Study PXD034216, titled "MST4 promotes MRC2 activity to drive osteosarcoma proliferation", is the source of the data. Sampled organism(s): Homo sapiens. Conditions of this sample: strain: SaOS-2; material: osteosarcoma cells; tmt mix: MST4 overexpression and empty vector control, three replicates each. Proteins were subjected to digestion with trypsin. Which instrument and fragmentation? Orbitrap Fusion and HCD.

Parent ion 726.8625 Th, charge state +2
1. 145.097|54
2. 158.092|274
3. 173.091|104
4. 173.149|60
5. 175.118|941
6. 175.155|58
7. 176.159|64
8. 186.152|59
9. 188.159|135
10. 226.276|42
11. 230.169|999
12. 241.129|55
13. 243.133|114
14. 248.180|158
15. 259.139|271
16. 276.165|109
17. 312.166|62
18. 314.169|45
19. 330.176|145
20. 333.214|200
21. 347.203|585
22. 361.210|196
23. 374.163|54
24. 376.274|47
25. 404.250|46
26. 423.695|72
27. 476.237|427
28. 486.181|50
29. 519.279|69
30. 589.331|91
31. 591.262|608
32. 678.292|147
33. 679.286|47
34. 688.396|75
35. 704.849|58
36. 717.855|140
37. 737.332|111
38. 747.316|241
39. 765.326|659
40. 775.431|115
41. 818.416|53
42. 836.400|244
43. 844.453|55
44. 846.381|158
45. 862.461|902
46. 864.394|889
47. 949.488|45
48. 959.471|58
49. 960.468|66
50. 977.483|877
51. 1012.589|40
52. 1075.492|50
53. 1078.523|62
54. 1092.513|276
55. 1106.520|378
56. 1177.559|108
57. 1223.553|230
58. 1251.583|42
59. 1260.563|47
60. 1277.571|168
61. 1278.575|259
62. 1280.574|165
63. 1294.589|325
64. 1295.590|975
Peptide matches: {"(+229.16)-MDDSSVLEATR": "99%"}
Mods: a TMT 6/10/11-plex tag on the N-terminus
Formula: C56[13C]4H102N15[15N]O23S
Monoisotopic mass: 1451.7129 Da
Precursor error: -1.7 ppm
Bond coverage: 10 of 10
Observed mass: 1451.710 Da
Stretches of unproven order: none
Ions assigned:
m/z 175.118: y1
m/z 276.165: y2
m/z 347.203: y3
m/z 589.331: y5
m/z 688.396: y6
m/z 775.431: y7
m/z 862.461: y8
m/z 1092.513: y10
m/z 361.210: b1
m/z 476.237: b2
m/z 591.262: b3
m/z 678.292: b4
m/z 765.326: b5
m/z 864.394: b6
m/z 977.483: b7
m/z 1106.520: b8
m/z 1177.559: b9
m/z 158.092: y1-NH3
m/z 259.139: y2-NH3
m/z 330.176: y3-NH3
m/z 844.453: y8-H2O
m/z 960.468: y9-NH3
m/z 1075.492: y10-NH3
m/z 747.316: b5-H2O
m/z 846.381: b6-H2O
m/z 959.471: b7-H2O
m/z 333.214: a1
m/z 737.332: a5
m/z 836.400: a6
m/z 949.488: a7
m/z 1078.523: a8
m/z 717.855: p-H2O²⁺
m/z 145.097: internal AT-CO
m/z 173.091: internal AT
m/z 243.133: internal LE
m/z 314.169: internal LEA
m/z 230.169: whole tag